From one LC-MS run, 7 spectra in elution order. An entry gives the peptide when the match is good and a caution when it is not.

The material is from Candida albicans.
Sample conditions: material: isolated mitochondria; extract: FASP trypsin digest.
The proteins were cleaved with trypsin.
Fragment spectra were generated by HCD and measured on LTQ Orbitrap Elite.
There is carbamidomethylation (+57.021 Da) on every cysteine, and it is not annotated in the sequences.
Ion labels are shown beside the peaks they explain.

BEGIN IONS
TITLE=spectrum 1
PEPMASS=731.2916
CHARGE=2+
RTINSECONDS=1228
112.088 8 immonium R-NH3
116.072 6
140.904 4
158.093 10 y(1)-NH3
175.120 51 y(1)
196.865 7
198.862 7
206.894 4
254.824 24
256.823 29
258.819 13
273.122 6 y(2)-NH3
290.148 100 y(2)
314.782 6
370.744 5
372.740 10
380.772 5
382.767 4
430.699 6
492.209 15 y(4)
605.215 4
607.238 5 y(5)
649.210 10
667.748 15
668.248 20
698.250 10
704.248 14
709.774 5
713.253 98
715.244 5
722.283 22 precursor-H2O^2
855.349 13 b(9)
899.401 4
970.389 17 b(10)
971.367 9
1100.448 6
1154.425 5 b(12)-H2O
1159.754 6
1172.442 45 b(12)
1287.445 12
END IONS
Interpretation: LSTNSTGGDDSDDR with a sodium ion in place of a proton (+21.982 Da); the site is not settled - unlikely, 30%

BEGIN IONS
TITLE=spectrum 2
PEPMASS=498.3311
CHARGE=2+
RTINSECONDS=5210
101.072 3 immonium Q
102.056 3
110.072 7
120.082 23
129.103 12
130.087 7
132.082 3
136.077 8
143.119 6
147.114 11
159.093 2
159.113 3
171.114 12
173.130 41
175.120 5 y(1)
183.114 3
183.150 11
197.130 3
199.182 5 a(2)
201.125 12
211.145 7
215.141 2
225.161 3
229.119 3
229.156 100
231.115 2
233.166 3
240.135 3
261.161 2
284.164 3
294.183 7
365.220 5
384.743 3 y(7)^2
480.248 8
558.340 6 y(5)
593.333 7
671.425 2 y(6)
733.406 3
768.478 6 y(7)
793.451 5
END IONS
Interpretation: ILPILQAAR with an M+1 precursor - likely, 70%

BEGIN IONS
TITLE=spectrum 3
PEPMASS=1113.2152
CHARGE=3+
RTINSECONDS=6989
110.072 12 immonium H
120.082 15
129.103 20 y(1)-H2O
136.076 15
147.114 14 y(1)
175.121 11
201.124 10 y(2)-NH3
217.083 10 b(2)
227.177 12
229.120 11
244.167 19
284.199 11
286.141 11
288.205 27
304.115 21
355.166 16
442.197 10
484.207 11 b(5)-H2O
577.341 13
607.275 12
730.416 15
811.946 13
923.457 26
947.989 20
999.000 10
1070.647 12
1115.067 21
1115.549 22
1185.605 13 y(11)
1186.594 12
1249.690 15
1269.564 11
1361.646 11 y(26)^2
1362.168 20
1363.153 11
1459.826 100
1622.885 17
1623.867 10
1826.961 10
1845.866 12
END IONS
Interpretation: ESIDGLGNEEVESVVISHEAGPPTDSDIELAK with an M+1 precursor - possible, 60%

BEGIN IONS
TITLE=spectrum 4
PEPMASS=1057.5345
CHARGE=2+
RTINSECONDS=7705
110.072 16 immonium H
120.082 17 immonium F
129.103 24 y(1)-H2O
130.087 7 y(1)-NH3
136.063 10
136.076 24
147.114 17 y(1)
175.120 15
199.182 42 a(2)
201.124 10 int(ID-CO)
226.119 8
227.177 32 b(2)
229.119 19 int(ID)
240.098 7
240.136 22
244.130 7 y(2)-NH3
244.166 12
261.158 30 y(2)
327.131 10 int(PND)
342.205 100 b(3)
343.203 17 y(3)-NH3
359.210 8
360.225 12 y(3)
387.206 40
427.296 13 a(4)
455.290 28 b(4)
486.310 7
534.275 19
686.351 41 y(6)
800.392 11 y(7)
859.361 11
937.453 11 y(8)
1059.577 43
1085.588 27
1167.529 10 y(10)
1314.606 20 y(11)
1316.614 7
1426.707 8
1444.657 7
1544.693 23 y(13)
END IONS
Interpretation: LIDLLTEFTEHNPNDVNK with an M+2 precursor - probable, 90%
Molecular formula: C93H146N24O32 | Species: Candida albicans | Stretches of unproven order: T6-E7, T9-E10, P13-D15

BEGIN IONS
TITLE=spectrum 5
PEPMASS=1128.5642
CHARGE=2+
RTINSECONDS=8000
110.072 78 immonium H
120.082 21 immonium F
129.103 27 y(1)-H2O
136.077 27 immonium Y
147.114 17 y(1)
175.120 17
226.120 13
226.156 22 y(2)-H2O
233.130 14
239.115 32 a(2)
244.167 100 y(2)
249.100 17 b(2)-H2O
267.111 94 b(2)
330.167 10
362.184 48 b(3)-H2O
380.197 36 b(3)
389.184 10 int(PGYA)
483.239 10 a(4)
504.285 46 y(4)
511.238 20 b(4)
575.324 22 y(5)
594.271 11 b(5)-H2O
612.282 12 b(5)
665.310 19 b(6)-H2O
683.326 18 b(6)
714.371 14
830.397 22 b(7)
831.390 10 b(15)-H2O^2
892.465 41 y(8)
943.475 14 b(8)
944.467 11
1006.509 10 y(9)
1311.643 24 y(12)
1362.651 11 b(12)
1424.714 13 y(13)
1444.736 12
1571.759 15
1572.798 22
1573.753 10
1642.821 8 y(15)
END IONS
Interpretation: HELMTAFLGTFNPGYAPYPK with an M+2 precursor - confident, 99%
Molecular formula: C107H152N24O28S | Species: Candida albicans | Stretches of unproven order: H1-E2, G9-F11, P13-Y15, P17-Y18

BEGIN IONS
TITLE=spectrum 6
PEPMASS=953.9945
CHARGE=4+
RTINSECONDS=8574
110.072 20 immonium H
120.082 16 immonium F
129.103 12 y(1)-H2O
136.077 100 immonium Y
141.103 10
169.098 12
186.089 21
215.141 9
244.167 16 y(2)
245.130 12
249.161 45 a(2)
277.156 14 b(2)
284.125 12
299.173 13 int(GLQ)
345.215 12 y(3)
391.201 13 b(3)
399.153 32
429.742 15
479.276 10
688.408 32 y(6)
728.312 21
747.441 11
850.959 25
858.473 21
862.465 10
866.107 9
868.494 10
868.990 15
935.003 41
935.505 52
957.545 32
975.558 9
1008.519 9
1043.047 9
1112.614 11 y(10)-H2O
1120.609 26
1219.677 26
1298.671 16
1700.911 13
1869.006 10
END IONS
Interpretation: YLNLFNTAHGNPSNFGLQHVLTNQEAEIPFVTPK with an M+2 precursor - possible, 50%

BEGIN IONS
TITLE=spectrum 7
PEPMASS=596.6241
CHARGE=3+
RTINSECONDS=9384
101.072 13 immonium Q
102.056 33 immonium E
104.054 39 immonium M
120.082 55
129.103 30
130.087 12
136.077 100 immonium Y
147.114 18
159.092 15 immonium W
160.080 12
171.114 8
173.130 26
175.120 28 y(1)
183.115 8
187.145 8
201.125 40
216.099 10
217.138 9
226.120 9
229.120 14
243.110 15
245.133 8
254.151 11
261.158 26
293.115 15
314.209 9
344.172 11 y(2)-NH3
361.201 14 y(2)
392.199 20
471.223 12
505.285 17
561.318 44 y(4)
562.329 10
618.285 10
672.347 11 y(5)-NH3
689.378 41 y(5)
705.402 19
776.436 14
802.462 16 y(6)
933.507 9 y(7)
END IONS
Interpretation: MTSLEYEMLQSIWR with an M+1 precursor - probable, 90%
Molecular formula: C79H123N19O24S2 | Species: Candida albicans | Stretches of unproven order: M1-E7, S11-I12